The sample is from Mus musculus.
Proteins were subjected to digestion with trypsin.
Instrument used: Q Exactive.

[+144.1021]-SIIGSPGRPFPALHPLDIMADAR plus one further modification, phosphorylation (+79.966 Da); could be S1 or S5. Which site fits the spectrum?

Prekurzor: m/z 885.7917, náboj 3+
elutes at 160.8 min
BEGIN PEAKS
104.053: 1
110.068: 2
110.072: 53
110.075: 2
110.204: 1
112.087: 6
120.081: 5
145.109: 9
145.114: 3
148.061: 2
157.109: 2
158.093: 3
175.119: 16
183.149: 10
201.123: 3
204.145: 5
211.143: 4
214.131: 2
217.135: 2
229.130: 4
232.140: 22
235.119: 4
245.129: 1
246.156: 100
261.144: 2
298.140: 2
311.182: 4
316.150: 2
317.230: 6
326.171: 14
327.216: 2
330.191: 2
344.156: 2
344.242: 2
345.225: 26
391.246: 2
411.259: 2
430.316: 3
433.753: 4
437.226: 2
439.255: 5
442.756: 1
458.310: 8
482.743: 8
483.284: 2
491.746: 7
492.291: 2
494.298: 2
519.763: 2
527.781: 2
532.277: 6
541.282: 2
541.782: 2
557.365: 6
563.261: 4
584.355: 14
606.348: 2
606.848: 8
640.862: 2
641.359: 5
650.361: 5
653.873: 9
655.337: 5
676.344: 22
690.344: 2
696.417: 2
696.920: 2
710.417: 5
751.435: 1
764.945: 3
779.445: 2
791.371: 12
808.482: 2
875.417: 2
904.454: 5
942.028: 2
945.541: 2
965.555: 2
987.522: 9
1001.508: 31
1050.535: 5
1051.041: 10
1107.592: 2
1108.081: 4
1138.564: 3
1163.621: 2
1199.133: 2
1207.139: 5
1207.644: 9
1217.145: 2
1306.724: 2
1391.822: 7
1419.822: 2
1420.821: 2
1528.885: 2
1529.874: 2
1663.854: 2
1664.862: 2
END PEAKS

Looking at b(1) at 232.140, b(2) at 345.225 and b(3) at 458.310, the match is with S5, not with S1. The site is S5: [+144.1021]-SIIGS[+79.9663]PGRPFPALHPLDIMADAR.

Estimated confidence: almost certain
Fragment matches:
104.053,imm(M)
110.072,imm(H)
112.087,imm(R-NH3)
120.081,imm(F)
145.109,cleaved tag
157.109,y(1)-H2O
158.093,y(1)-NH3
175.119,y(1)
183.149,PL-CO internal
204.145,a(1)
211.143,PL internal
214.131,GR internal
217.135,PF-CO internal
229.130,y(2)-NH3
232.140,b(1)
235.119,HP internal
245.129,PF internal
246.156,y(2)
311.182,PGR internal
317.230,a(2)
326.171,PLD internal
327.216,b(2)-H2O
344.156,y(3)-NH3
345.225,b(2)
430.316,a(3)
439.255,PLDI internal
458.310,b(3)
563.261,y(5)
584.355,b(5)-H3PO4
653.873,b(12)-H3PO4++
676.344,y(6)
710.417,b(13)-H3PO4++
791.371,y(7)
904.454,y(8)
987.522,y(18)++
1001.508,y(9)
1050.535,y(20)-H3PO4++
1051.041,y(20)-H3PO4++ isotope
1138.564,y(10)
1163.621,y(22)-H3PO4++
1419.822,b(13)-H3PO4
1420.821,b(13)-H3PO4 isotope
1663.854,y(15)
1664.862,y(15) isotope